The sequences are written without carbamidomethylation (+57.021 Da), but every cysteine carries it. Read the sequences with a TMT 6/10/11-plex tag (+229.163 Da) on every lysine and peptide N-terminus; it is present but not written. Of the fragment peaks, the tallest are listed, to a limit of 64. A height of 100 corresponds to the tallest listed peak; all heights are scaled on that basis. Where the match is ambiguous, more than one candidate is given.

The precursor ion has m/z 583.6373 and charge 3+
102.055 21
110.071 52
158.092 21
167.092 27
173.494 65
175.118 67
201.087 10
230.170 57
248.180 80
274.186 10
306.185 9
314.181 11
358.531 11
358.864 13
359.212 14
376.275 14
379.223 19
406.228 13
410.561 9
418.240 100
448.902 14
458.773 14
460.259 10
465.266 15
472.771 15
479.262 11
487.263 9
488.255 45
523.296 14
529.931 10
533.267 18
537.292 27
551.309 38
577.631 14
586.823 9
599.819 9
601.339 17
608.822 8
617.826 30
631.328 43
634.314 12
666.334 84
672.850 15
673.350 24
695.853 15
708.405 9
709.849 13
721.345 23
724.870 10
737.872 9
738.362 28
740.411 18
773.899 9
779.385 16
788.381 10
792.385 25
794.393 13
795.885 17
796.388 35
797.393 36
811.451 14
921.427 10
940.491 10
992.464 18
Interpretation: EELRAEASTN(+0.98)SGVR
Confidence: very strong, 99%
Elemental formula: C68[13C]4H122N21[15N]O28
Mass error: -0.2 ppm
Matched intensity: 55%
Cleavages seen: 13 of 13
Measured neutral mass: 1747.890 Da
Labelled peaks: 418.240 is y4, 666.334 is b10 2+, 175.118 is y1, 230.170 is whole tag, 488.255 is b2, 631.328 is y12 2+, 738.362 is b12 2+, 792.385 is y8, 721.345 is y7, 102.055 is Imm-E, 158.092 is y1-NH3, 379.223 is b4 2+, 992.464 is y10, 533.267 is y5, 740.411 is b4-NH3, 601.339 is b3, 779.385 is b13-NH3 2+, 695.853 is y13 2+, 811.451 is b5-NH3, 359.212 is b1, 577.631 is precursor-H2O 3+, 406.228 is b5-NH3 2+, 709.849 is b11 2+, 634.314 is y6, 479.262 is b6 2+, 314.181 is y3-NH3, 460.259 is a2, 921.427 is y9, 940.491 is b6-NH3, 201.087 is AE internal, 274.186 is y2, 599.819 is b9-H2O 2+, 608.822 is b9 2+

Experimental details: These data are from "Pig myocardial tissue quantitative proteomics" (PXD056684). Species of origin: Sus scrofa domesticus. Sample conditions: strain: Large White; material: myocardial tissue. The proteins underwent trypsin digestion. Instrument: Orbitrap Fusion; fragmentation: HCD.